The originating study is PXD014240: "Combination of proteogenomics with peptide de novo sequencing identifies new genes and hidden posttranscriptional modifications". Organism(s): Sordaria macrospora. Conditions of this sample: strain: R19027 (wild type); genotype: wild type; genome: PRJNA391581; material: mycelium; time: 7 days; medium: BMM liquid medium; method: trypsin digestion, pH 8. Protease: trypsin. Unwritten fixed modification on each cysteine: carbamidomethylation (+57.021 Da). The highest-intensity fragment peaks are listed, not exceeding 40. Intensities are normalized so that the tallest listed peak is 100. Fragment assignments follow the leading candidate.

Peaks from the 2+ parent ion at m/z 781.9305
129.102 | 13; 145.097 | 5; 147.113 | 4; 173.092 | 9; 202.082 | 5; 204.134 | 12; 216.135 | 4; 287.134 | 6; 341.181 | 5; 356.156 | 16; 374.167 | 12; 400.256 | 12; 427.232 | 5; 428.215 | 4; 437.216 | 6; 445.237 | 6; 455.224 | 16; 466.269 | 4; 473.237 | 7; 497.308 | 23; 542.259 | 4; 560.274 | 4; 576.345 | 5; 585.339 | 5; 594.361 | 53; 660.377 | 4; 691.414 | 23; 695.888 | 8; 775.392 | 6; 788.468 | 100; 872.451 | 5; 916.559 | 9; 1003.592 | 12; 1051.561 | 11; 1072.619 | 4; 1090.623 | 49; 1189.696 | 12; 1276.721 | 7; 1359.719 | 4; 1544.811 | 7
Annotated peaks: [(147.113, "y1"), (204.134, "y2"), (400.256, "y4"), (497.308, "y5"), (594.361, "y6"), (691.414, "y7"), (788.468, "y8"), (916.559, "y9"), (1003.592, "y10"), (1090.623, "y11"), (1189.696, "y12"), (1276.721, "y13"), (695.888, "y14^2"), (173.092, "b2"), (287.134, "b3"), (374.167, "b4"), (473.237, "b5"), (560.274, "b6"), (775.392, "b8"), (872.451, "b9"), (1359.719, "b14"), (129.102, "y1-18"), (1072.619, "y11-18"), (356.156, "b4-18"), (455.224, "b5-18"), (542.259, "b6-18"), (428.215, "b9-17^2"), (145.097, "a2"), (445.237, "a5"), (202.082, "NS internal"), (216.135, "SK internal"), (585.339, "PPPPPV internal")]
Proposed peptide: TANSVSSKPPPPPVGK
Probability correct: 0.99
Formula: C69H115N19O22
Monoisotopic mass: 1561.8464 Da
Mass error: +0.0 ppm
Backbone bonds with an ion: 13 of 15
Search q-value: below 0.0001
From protein: WH2 domain-containing protein (SMACR_02821, A0A8S9A016)
Location: 203-218
Taxon: Sordaria macrospora
Measured neutral mass: 1561.846 Da
Order not fixed by the main ion series: T1-A2, P13-V14